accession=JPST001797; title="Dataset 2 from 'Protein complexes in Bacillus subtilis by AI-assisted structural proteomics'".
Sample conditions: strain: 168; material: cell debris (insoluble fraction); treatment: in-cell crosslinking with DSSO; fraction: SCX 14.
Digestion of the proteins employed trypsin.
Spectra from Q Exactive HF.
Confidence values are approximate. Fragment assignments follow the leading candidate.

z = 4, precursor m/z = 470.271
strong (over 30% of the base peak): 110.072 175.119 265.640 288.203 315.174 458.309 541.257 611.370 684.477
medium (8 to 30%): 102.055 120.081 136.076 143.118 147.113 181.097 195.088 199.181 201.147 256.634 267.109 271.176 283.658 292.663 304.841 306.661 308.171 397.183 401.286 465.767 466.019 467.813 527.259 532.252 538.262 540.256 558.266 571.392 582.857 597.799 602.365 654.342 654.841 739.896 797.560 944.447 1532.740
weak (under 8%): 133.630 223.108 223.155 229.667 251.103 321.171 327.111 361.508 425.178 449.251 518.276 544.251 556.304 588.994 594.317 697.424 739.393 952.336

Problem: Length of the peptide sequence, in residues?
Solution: 17 residues.

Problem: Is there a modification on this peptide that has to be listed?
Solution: No, none.

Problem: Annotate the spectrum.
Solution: 102.055 immonium E, 110.072 immonium H, 136.076 immonium Y, 143.118 a2+, 175.119 y1+, 195.088 internal GH, 201.147 y3++, 223.108 internal SY-CO, 251.103 internal SY, 267.109 internal EH, 271.176 y2-NH3+, 288.203 y2+, 308.171 b3+, 401.286 y3+, 425.178 internal GTEH, 458.309 y4+, 465.767 p-H2O++++, 466.019 p-NH3++++, 467.813 y8++, 532.252 b10-H2O++, 540.256 b5-H2O+, 541.257 b10++, 558.266 b5+, 571.392 y5+, 582.857 y10++, 588.994 y16+++, 597.799 b11++, 602.365 y11-H2O++, 611.370 y11++, 654.342 b12++, 654.841 b12++ 13C, 684.477 y6+, 739.393 b14++, 739.896 b14++ 13C, 797.560 y7+, 944.447 b9+

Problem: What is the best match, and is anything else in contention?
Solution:
- LGHSYVGTEHILLGLIR - near certain, 99%

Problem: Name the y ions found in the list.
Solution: y1, y2, y3, y4, y5, y6, y7, y8, y10, y11 and y16.

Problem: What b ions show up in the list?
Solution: b3, b5, b9, b10, b11, b12 and b14.